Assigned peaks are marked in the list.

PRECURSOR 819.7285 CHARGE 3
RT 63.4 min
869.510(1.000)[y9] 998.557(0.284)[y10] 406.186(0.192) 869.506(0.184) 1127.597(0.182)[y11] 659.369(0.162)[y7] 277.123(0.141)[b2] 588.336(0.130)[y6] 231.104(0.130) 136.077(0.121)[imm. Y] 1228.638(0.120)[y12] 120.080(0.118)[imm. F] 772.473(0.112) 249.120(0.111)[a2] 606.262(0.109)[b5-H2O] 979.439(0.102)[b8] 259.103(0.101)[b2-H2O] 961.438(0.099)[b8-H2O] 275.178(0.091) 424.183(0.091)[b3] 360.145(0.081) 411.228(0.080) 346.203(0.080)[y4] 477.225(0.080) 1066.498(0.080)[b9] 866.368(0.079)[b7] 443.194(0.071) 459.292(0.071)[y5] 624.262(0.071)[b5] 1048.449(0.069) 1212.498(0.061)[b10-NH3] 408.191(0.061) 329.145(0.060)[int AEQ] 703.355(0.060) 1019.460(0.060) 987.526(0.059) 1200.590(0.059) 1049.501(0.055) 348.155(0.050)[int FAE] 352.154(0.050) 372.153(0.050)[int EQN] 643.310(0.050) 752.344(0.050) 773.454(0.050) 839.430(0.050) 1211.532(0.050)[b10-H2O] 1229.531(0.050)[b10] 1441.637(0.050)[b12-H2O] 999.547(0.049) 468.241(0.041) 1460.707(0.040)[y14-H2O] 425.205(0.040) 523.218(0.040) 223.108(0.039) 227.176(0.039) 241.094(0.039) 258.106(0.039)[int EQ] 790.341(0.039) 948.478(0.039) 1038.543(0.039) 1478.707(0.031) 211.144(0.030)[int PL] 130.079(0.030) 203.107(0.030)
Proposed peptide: EFFAEQNLSYTEEPLAEIAGAK [very high, 99%]
Formula: C111H165N25O38
Calculated mass: 2456.1747 Da
Matched intensity: 63%
Bond coverage: 14 of 21
Order not fixed by the main ion series: E1-F2, A4-E5, Q6-N7, P14-L15, A19-K22

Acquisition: Proteins were cut into peptides with trypsin.